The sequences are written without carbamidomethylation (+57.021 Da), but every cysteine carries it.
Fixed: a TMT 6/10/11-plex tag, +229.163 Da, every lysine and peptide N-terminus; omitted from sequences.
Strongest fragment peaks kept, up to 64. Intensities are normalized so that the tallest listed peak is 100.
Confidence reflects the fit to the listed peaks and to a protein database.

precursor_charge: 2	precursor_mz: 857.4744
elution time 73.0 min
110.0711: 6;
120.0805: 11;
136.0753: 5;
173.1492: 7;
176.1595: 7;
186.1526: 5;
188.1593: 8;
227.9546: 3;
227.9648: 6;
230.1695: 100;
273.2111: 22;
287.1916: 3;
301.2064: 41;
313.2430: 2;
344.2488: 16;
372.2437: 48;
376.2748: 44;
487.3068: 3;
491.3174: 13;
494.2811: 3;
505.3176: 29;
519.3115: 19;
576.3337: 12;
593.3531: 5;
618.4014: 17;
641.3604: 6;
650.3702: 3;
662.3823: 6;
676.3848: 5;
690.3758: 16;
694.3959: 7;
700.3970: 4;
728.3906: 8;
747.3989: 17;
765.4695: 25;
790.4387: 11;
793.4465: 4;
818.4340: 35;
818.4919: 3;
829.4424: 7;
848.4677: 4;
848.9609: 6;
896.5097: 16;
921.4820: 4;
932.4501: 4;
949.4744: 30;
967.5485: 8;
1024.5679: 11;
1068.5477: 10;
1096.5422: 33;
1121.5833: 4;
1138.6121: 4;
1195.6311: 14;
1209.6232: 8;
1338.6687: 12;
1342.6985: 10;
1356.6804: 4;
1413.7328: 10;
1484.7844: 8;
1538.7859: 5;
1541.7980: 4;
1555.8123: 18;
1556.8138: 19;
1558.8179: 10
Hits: {"AAFGNGAMFIEK": "confident"}
Mods: only the fixed ones; Monoisotopic mass: 1712.9326 Da; Explained intensity: 80%; Cleavages seen: 11 of 11; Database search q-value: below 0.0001; Species: Drosophila melanogaster; Precursor neutral mass: 1712.934 Da; Order not fixed by the main ion series: none
Labelled peaks: 230.1695 -> tag ion, 372.2437 -> b2, 376.2748 -> y1, 301.2064 -> b1, 818.4340 -> b7, 1096.5422 -> b9, 949.4744 -> b8, 505.3176 -> y2, 765.4695 -> y4, 273.2111 -> a1, 519.3115 -> b3, 747.3989 -> b6, 618.4014 -> y3, 344.2488 -> a2, 896.5097 -> y5, 690.3758 -> b5, 1195.6311 -> y9, 491.3174 -> a3, 1338.6687 -> b11, 576.3337 -> b4, 1024.5679 -> y7, 120.0805 -> immonium F, 790.4387 -> a7, 1068.5477 -> a9, 1413.7328 -> y11, 1342.6985 -> y10, 1209.6232 -> b10, 967.5485 -> y6, 662.3823 -> a5, 848.9609 -> precursor-NH3²⁺, 1138.6121 -> y8, 932.4501 -> b8-NH3, 848.4677 -> precursor-H2O²⁺, 921.4820 -> a8, 1121.5833 -> y8-NH3, 487.3068 -> y2-H2O

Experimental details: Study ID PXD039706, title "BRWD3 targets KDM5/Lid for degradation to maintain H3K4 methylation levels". The sample is from Drosophila melanogaster. Peptides were produced with trypsin as the protease. Spectra were acquired by HCD fragmentation; the instrument was Orbitrap Fusion.